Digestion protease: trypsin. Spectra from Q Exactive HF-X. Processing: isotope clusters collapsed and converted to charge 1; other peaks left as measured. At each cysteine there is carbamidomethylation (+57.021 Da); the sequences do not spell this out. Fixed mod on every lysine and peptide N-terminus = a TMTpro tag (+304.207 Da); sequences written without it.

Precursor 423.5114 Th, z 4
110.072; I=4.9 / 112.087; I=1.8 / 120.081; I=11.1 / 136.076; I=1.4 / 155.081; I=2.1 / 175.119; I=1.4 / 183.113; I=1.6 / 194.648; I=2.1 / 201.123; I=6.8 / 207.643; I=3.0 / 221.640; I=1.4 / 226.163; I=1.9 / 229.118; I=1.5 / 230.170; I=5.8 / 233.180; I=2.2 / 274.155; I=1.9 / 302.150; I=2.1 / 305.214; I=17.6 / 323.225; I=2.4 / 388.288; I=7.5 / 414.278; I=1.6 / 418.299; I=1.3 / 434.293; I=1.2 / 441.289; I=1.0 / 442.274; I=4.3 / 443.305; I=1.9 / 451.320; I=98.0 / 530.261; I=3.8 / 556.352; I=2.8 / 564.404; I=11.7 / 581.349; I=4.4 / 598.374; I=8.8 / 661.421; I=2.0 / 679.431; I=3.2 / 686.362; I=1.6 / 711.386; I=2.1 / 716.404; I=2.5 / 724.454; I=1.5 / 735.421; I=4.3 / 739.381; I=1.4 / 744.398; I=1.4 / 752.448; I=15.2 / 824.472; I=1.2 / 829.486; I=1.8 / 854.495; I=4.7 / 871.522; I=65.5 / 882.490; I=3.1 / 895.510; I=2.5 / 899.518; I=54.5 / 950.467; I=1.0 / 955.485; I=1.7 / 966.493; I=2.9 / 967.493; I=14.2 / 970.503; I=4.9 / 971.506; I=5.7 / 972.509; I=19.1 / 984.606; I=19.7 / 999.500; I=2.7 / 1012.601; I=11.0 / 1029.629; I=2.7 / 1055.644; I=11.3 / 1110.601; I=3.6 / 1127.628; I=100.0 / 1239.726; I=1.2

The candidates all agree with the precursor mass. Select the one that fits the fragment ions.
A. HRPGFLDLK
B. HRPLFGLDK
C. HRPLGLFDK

Answer: A, HRPGFLDLK.

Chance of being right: 99%
Fragment assignments: b7 = 1127.628 | y1 = 451.320 | a5 = 871.522 | b5 = 899.518 | a6 = 984.606 | intact tag = 305.214 | b4 = 752.448 | y2 = 564.404 | Imm-F = 120.081 | b6 = 1012.601 | b2 = 598.374 | internal-LD-CO = 201.123 | Imm-H = 110.072 | b2-NH3 = 581.349 | b4-NH3 = 735.421 | b1 = 442.274 | internal-PGFLD = 530.261 | b7-NH3 = 1110.601 | y3 = 679.431 | b5-NH3 = 882.490 | internal-PGF = 302.150 | internal-PG = 155.081 | y3-H2O = 661.421 | y1++ = 226.163 | Imm-R-NH3 = 112.087 | a1 = 414.278 | internal-LD = 229.118 | a4 = 724.454 | b1++ = 221.640 | y1-NH3 = 434.293